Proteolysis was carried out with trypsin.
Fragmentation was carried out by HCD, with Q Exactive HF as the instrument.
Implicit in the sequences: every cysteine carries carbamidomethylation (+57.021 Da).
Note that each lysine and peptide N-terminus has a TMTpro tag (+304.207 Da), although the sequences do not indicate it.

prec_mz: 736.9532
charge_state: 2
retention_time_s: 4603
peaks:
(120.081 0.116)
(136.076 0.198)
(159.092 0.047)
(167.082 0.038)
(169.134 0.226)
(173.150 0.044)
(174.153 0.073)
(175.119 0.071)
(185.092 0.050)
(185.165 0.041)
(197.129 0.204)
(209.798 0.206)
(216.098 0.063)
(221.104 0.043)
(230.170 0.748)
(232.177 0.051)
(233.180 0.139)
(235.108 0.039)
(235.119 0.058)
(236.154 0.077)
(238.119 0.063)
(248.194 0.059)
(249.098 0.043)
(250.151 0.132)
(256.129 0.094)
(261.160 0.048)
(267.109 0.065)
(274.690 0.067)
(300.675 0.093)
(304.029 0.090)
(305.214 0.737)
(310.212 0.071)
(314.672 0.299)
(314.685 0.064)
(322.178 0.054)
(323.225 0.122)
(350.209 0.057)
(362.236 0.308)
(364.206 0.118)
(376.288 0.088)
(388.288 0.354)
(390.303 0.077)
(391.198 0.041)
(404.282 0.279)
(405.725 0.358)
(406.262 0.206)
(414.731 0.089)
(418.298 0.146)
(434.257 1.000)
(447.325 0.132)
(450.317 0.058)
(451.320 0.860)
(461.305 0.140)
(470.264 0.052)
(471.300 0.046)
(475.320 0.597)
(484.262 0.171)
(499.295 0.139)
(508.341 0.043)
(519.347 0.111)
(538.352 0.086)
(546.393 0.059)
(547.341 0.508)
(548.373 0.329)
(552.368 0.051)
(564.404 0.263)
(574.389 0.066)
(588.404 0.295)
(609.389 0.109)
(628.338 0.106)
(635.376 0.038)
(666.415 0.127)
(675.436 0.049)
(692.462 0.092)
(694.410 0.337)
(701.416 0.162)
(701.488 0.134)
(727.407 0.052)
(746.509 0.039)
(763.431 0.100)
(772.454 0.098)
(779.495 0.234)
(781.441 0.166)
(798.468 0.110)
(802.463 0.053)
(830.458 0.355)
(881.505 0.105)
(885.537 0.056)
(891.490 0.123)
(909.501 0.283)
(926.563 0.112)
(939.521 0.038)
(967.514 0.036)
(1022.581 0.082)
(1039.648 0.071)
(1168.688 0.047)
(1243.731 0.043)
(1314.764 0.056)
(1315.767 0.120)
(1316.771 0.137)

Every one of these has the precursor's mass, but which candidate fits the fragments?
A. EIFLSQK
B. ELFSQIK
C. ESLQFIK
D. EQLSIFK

B, peptide ELFSQIK. Matched b and y ions by option: 9 for A, 12 for B, 6 for C and 4 for D.

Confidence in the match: 99%
Fragment ions:
immonium F	120.081
tag ion	305.214
a(1)	406.262
b(1)	434.257
y(1)	451.320
a(2)	519.347
y(2)-18	546.393
b(2)	547.341
y(2)	564.404
a(3)	666.415
y(3)-17	675.436
y(3)	692.462
b(3)	694.410
b(4)-18	763.431
y(4)	779.495
b(4)	781.441
a(5)	881.505
b(5)-18	891.490
b(5)	909.501
y(5)	926.563
b(6)	1022.581
y(6)	1039.648